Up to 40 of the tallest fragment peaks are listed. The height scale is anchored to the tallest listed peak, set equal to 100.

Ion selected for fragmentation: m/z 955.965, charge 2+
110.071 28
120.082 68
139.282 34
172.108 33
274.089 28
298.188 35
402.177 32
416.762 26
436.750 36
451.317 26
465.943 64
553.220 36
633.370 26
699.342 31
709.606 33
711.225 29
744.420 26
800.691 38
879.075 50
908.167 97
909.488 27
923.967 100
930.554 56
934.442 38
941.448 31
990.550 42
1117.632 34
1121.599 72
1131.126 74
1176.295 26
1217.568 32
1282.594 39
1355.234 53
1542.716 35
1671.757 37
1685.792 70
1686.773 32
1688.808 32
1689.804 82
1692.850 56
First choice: (+304.21)-M(+15.99)ELNEAWEDLQGR
Certainty: possible, 60%
Could also be: something unlisted - possible, 40%
Interpreted peaks:
y10+	1217.568
y6-H2O+	699.342
b4-CH4SO+	744.420
precursor-CH4SO++	923.967

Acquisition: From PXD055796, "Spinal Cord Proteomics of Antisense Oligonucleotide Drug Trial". This sample is of Homo sapiens origin. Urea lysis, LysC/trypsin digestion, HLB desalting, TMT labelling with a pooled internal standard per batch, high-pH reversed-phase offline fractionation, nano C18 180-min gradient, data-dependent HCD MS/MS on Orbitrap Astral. The sample: run type: fraction series; material: spinal cord tissue; extract: high-pH reversed-phase peptide fraction; fraction: 54. The protease used was trypsin. These are HCD spectra acquired on Orbitrap Astral.